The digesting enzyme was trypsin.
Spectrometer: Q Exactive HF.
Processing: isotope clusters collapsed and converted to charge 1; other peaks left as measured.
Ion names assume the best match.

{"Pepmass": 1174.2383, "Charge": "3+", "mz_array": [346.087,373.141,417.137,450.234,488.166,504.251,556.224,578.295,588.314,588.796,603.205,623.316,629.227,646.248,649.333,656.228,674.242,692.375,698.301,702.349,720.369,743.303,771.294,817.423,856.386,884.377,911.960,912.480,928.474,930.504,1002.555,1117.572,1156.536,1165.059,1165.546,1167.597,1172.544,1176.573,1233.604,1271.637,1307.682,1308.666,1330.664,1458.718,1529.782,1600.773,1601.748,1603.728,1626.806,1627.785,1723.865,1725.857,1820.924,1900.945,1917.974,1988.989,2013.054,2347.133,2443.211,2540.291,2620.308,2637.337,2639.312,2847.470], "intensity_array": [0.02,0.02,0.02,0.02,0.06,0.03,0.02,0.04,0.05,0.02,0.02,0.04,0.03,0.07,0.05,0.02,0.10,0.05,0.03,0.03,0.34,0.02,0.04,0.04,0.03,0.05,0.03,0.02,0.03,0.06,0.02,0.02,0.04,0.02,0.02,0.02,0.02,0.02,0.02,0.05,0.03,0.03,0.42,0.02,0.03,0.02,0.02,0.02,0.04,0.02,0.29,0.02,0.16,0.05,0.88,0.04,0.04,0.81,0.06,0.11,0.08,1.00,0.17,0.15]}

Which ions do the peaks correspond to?
ion	m/z
y(5)	504.251
y(12)	1176.573
y(12)(2+)	588.796
y(13) +G	1233.604
y(14) +P	1330.664
y(15) +Q	1458.718
y(16) +A	1529.782
y(17) +P	1626.806
y(18) +P	1723.865
y(19) +P	1820.924
y(20) +P	1917.974
y(21) +A	1988.989
y(26)	2443.211
y(27) +P	2540.291
y(28) +P	2637.337
y(30) +PL	2847.470
b(4)	373.141
b(5) +D	488.166
b(6) +W	674.242
b(7) +P	771.294
b(8) +L	884.377
b(16)	1603.728
y(20)-NH3	1900.945
y(25)-NH3(2+)	1165.059
y(28)-NH3	2620.308
b(6)-H2O	656.228
a(6)	646.248
a(7)	743.303
a(8)	856.386
internal DDD	346.087
internal PPPSA	450.234
internal PPPSAQ	578.295
internal PPPPAQ	588.314

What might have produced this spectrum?
AADDDWPLPPPSAQAAPPPPAQPGPQGGPVHSQGGR [0.99]

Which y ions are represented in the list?
y5, y12, y13, y14, y15, y16, y17, y18, y19, y20, y21, y26, y27, y28 and y30.

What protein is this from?
FHA domain protein (SRIMR7_26715, A0ABY3Z608), residues 209 to 244.